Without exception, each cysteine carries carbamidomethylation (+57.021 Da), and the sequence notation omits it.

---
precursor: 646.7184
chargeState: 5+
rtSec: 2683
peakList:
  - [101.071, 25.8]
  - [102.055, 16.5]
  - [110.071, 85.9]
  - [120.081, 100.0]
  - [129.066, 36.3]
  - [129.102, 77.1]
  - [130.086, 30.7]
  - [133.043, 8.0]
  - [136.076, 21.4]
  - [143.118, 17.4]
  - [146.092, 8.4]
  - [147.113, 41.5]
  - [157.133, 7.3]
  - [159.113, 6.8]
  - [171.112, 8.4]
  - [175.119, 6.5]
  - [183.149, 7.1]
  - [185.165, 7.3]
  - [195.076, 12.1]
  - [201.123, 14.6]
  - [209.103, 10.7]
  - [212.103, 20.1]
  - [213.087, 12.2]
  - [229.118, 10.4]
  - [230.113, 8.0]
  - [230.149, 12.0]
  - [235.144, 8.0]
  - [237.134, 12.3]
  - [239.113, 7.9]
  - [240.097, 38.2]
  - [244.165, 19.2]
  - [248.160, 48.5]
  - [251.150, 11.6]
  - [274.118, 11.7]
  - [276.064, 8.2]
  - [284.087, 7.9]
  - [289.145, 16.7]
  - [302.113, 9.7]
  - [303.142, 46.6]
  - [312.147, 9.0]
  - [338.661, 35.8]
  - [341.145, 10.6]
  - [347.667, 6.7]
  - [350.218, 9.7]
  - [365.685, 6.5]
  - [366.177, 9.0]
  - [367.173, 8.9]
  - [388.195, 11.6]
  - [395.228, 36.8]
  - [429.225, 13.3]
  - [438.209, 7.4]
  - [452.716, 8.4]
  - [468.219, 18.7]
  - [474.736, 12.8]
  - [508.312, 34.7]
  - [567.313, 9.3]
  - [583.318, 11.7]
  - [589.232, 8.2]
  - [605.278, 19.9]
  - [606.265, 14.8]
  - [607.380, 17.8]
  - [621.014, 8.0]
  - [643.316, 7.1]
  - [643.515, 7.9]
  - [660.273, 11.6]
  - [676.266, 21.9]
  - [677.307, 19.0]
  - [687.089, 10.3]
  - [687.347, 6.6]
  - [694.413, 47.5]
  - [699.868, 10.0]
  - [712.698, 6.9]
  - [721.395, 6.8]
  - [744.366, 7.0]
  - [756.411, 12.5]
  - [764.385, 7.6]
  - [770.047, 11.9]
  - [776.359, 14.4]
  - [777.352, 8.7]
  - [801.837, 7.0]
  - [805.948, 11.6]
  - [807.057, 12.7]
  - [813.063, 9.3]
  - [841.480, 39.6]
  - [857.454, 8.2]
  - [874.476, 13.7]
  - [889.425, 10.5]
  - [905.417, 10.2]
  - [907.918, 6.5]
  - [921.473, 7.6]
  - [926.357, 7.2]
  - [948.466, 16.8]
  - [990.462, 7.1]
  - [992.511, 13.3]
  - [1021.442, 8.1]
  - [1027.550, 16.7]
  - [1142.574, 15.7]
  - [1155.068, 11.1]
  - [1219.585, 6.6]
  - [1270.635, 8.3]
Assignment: QQTQHAVEGDCDIHVLKQDGQ(+0.98)FSVLFTK (prob. 95%)
Modifications: deamidation on Q21
Share of listed intensity explained: 75%
Protein's organism: Bos taurus
Order not shown by the fragments: Q1-H5, G9-D10, C11-D12, G20-Q21
Fragment matches: a1 = 101.071 | immonium E = 102.055 | immonium H = 110.071 | immonium F = 120.081 | y1-H2O = 129.102 | y1-NH3 = 130.086 | immonium C(cam) = 133.043 | internal AV-CO = 143.118 | y1 = 147.113 | internal AV = 171.112 | internal VE-CO = 201.123 | internal HA = 209.103 | internal QT-H2O = 212.103 | internal VE = 229.118 | internal QT = 230.113 | y2-H2O = 230.149 | internal HV = 237.134 | b2-H2O = 239.113 | b2-NH3 = 240.097 | y2 = 248.160 | internal IH = 251.150 | internal DC = 276.064 | b5-H2O²⁺ = 303.142 | b5²⁺ = 312.147 | b6-H2O²⁺ = 338.661 | b3-NH3 = 341.145 | b6²⁺ = 347.667 | internal IHV = 350.218 | internal DIH = 366.177 | internal TQH = 367.173 | b7-H2O²⁺ = 388.195 | y3 = 395.228 | internal TQHA = 438.209 | b8-H2O²⁺ = 452.716 | b4-H2O = 468.219 | y4 = 508.312 | y15³⁺ = 583.318 | b5-H2O = 605.278 | b5-NH3 = 606.265 | y5 = 607.380 | y16³⁺ = 621.014 | precursor-NH3⁵⁺ = 643.316 | precursor-NH3⁵⁺ 13C = 643.515 | b12-H2O²⁺ = 676.266 | b6-NH3 = 677.307 | y6 = 694.413 | y12²⁺ = 699.868 | y18³⁺ = 712.698 | y13²⁺ = 756.411 | y20³⁺ = 770.047 | b7-NH3 = 776.359 | b14-NH3²⁺ = 801.837 | y14²⁺ = 805.948 | y21³⁺ = 813.063 | y7 = 841.480 | y15²⁺ = 874.476 | b8-NH3 = 905.417 | b16-NH3²⁺ = 907.918 | y9 = 1027.550 | y10 = 1142.574 | y11 = 1270.635

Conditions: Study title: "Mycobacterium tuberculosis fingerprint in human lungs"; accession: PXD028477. Organisms in this study: Homo sapiens and Mycobacterium tuberculosis H37Rv. Recorded for this sample: material: exhaled breath condensate; extract: total protein, trypsin digest. The digest was prepared with trypsin. The peptides were measured on Q Exactive HF-X.